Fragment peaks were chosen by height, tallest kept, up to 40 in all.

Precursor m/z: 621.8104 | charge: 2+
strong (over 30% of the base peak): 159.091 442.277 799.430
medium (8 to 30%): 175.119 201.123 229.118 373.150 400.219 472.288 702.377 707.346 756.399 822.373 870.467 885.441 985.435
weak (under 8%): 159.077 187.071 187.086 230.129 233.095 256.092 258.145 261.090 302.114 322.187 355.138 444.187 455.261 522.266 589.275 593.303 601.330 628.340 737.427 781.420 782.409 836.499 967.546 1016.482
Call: ADWAPTEPVTR (prob. 99%)
Formula: C55H83N15O18; Calculated monoisotopic mass: 1241.6041 Da; Explained intensity: 65%; Bonds covered: 7 of 10; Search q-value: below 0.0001; Protein match: Histidine phosphotransferase ChpT C-terminal domain-containing protein (SPO1983, Q5LRY7); Location: 94-104; Residues the ladder does not order: A1-D2, P8-T10
Annotation:
m/z 799.430: y7
m/z 159.091: Imm-W
m/z 472.288: y4
m/z 373.150: b3
m/z 870.467: y8
m/z 201.123: internal-VT
m/z 400.219: y7^2+
m/z 175.119: y1
m/z 702.377: y6
m/z 444.187: b4
m/z 159.077: a2
m/z 355.138: b3-H2O
m/z 601.330: y5
m/z 455.261: y4-NH3
m/z 187.071: b2
m/z 782.409: y7-NH3
m/z 781.420: y7-H2O
m/z 302.114: internal-DW
Further peaks fit a co-eluting peptide: DIMEGAADPAVR (2+), giving b2 229.118, y4 442.277, y6 628.340, y8 756.399, y9 885.441, y10 1016.482

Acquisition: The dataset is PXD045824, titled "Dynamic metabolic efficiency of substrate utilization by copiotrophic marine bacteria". The study covers Alteromonas macleodii and Ruegeria pomeroyi DSS-3. The sample: strain: DSS-3; material: cells; medium: acetate. The proteins underwent trypsin digestion. The mass spectrometer was Orbitrap Fusion.